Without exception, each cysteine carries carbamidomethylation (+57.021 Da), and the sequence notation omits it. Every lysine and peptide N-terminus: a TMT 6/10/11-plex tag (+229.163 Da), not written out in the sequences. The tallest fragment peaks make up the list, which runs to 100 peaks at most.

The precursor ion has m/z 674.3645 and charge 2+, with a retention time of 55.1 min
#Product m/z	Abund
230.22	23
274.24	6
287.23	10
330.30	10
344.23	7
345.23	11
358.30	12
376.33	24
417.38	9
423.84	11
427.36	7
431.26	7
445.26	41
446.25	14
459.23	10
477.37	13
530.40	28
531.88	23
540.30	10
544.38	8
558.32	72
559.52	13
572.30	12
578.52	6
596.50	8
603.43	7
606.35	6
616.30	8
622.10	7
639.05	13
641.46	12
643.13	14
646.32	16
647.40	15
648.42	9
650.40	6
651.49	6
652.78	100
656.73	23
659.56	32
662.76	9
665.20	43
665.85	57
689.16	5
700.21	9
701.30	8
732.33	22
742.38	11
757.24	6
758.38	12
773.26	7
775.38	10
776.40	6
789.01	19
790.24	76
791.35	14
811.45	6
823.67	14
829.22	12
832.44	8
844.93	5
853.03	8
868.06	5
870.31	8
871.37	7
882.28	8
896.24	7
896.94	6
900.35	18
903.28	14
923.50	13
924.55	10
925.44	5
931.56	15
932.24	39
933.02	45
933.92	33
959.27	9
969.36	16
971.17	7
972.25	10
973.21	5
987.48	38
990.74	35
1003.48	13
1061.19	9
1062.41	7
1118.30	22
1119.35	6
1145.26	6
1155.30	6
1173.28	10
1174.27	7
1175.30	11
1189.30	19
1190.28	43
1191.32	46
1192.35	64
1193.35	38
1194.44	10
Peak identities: 606.35 [y5] | 790.24 [y7 +PS] | 287.23 [b1 +G] | 358.30 [b2 +A] | 445.26 [b3 +S] | 558.32 [b4 +L] | 742.38 [b6 +PS] | 900.35 [b8 +SA] | 987.48 [b9 +S] | 344.23 [y2-17] | 431.26 [y3-17] | 773.26 [y7-17] | 427.36 [b3-18] | 540.30 [b4-18] | 811.45 [b7-18] | 330.30 [a2] | 530.40 [a4] | 665.20 [p-18^2+] | 446.25 [b3 M+1] | 791.35 [y7 M+1]
Peptide: GASLPSSASWR
Match confidence: 0.99
Formula: C56[13C]4H95N16[15N]O18 | Monoisotopic mass: 1346.7146 Da | Backbone bonds with an ion: 7 of 10 | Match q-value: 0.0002 | Residues whose order the peaks leave open: P5-S6, S7-A8, W10-R11

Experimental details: Material from Homo sapiens was analysed. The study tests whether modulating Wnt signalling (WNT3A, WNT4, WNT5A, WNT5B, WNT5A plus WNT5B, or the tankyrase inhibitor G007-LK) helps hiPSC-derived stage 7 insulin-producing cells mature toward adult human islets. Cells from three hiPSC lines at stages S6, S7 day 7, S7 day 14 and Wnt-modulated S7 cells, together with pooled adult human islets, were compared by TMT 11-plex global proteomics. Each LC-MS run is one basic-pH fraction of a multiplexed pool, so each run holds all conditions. Sample details: run type: fraction series; material: hiPSC-derived pancreatic endocrine cells and adult pancreatic islets (mixed in TMT pool); extract: basic pH reversed-phase peptide fraction. The enzyme used for digestion was trypsin. Recorded with CID fragmentation (instrument: Orbitrap Fusion). Fragment tolerance: 0.5 m/z.